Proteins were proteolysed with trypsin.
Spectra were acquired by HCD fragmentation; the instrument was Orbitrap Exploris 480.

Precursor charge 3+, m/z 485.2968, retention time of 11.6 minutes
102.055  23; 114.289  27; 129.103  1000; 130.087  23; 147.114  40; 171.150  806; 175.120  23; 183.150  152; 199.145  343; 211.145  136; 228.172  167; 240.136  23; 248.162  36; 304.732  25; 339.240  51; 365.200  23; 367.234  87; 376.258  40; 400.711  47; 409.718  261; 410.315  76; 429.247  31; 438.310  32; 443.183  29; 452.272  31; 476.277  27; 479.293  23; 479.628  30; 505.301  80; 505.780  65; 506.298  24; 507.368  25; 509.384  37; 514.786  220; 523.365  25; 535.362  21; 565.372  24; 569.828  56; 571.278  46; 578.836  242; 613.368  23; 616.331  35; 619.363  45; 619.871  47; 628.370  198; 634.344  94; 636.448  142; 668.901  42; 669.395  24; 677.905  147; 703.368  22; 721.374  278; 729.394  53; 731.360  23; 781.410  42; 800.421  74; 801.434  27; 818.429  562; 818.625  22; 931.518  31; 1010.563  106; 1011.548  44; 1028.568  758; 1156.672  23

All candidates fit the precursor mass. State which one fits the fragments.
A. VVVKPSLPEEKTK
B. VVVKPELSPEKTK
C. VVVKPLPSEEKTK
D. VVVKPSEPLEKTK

C, VVVKPLPSEEKTK. Ion types: b and y; matched: 14 for A, 13 for B, 18 for C and 13 for D.

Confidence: 0.99
Marked peaks:
y1-H2O 129.10
a2 171.15
y9 1028.57
y7 818.43
b2 199.15
y6 721.37
y7^2+ 409.72
y10^2+ 578.84
y9^2+ 514.79
y11^2+ 628.37
int. VK 228.17
int. PL-CO 183.15
y12^2+ 677.91
b6 636.45
int. PL 211.15
y9-H2O 1010.56
y5 634.34
y4 505.30
y7-H2O 800.42
y9-H2O^2+ 505.78
y10-H2O^2+ 569.83
int. KPL 339.24
y7-H2O^2+ 400.71
y11-H2O^2+ 13C 619.87
int. PSEEK 571.28
y11-H2O^2+ 619.36
y9-NH3 1011.55
y12-H2O^2+ 668.90
y1 147.11
y3 376.26
y2 248.16
y5-H2O 616.33
int. VKPL 438.31
y12^3+ 452.27
y8 931.52
precursor-H2O^3+ 13C 479.63
int. PSEE 443.18
b5 523.37
y12-NH3^2+ 669.40
immonium E 102.06
y1-NH3 130.09
precursor-H2O^3+ 479.29
y10 1156.67
y6-H2O 703.37